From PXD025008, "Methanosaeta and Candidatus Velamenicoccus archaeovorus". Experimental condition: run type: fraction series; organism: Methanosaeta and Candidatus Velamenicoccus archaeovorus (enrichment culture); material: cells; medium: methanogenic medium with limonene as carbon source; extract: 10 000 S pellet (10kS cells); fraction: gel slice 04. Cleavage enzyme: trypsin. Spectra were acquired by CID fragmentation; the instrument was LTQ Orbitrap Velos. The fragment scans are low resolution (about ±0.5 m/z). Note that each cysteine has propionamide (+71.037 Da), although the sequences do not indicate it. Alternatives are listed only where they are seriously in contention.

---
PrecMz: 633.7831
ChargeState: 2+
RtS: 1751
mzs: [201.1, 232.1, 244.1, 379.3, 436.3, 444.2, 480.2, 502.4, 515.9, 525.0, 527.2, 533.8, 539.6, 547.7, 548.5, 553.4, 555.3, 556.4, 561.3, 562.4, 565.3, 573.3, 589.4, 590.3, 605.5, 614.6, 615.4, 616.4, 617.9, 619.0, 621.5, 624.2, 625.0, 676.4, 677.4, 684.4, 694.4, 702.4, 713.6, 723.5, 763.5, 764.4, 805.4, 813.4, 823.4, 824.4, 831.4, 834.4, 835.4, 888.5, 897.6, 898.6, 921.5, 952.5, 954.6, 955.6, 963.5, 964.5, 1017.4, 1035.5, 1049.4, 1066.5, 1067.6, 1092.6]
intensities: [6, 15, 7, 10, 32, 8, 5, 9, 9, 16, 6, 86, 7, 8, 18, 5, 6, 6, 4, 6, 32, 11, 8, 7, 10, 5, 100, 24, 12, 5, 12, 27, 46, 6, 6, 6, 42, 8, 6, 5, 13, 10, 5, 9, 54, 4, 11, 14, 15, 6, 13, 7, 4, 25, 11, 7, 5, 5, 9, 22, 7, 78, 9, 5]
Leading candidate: SINEEEEGFGR
Assignment confidence: near certain
PTMs: none; Share of listed intensity explained: 57%; Bonds covered: 9 of 10; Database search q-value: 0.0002; Order not fixed by the main ion series: S1-I2
Identified fragments:
- 533.8: y9++
- 1066.5: y9
- 823.4: y7
- 625.0: prec-H2O++
- 694.4: y6
- 436.3: y4
- 565.3: y5
- 952.5: y8
- 1035.5: b9
- 232.1: y2
- 573.3: b5
- 831.4: b7
- 379.3: y3
- 1017.4: b9-H2O
- 1067.6: y9 iso1
- 813.4: b7-H2O
- 444.2: b4
- 702.4: b6
- 1049.4: y9-NH3
- 684.4: b6-H2O
- 555.3: b5-H2O
- 201.1: b2
- 677.4: y6-NH3
- 888.5: b8
- 676.4: y6-H2O
- 805.4: y7-H2O
- 1092.6: b10
- 824.4: y7 iso1